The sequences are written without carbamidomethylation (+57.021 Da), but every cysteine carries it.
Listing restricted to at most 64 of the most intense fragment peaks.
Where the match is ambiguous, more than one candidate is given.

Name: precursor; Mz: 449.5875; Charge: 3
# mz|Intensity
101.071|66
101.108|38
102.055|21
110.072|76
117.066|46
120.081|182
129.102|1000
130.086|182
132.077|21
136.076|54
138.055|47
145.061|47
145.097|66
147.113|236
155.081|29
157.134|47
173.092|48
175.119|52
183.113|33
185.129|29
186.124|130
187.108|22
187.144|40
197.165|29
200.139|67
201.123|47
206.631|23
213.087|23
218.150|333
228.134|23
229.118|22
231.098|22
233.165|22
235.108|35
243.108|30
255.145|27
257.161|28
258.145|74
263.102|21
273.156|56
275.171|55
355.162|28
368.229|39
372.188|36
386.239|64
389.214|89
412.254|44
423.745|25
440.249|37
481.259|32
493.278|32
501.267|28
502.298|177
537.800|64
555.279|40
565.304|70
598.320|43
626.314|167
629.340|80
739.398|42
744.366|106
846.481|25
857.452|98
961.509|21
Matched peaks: immonium K (101.108), a2 (117.066), immonium F (120.081), y1-H2O (129.102), y1-NH3 (130.086), b2 (145.061), y1 (147.113), y2-H2O (200.139), y2-NH3 (201.123), y2 (218.150), b3-H2O (255.145), b3 (273.156), b4-H2O (368.229), b4 (386.239), y7++ (423.745), y8++ (481.259), b5 (501.267), y9++ (537.800), b10++ (565.304), y7 (846.481), y8 (961.509)
Peptide candidates:
1) SGKLDFLRPDAK (prob. 99%)
PTMs: none | Chemical formula: C60H99N17O18 | Theoretical neutral mass: 1345.7354 Da | Error: +3.9 ppm | Share of listed intensity explained: 54% | Protein: S-adenosylmethionine synthase (metK, B6EMV8) | Residues: 155-166 | Measured neutral mass: 1345.741 Da

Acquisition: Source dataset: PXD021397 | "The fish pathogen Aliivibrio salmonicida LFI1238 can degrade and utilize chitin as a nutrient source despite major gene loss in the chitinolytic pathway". Organism of origin: Aliivibrio salmonicida LFI1238. Conditions of this sample: strain: LFI1238; medium: minimal medium with 1% beta-chitin as sole carbon source; time: mid-exponential phase. Cleavage enzyme: trypsin. Precursors were fragmented using HCD; instrument: Q Exactive.